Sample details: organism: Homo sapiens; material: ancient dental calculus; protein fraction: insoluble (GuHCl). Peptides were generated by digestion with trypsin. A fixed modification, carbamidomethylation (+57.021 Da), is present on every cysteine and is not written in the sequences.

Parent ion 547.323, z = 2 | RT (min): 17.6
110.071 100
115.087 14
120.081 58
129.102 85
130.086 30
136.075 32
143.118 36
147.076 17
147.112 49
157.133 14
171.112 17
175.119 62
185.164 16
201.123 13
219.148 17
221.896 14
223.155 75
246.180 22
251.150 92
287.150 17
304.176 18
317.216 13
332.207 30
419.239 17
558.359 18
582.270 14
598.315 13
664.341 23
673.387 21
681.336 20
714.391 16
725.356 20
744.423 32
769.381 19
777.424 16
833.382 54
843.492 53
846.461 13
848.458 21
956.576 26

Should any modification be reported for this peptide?
Yes, the peptide carries deamidation on N5.

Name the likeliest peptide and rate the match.
#1 HLVAN(deam)GALAVK: 0.99

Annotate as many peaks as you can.
110.071,imm. H
251.150,b2
129.102,y1-H2O
223.155,a2
843.492,y9
147.112,y1
143.118,VA-CO internal
744.423,y8
332.207,b3-H2O
130.086,y1-NH3
956.576,y10
664.341,b7
246.180,y2
848.458,b9
673.387,y7
558.359,y6
171.112,VA internal
777.424,b8
317.216,y3

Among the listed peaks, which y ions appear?
y1, y2, y3, y6, y7, y8, y9 and y10.

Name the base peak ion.
The identity of the m/z 110.071 peak is imm. H: the immonium ion of histidine.

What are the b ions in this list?
b2, b7, b8 and b9.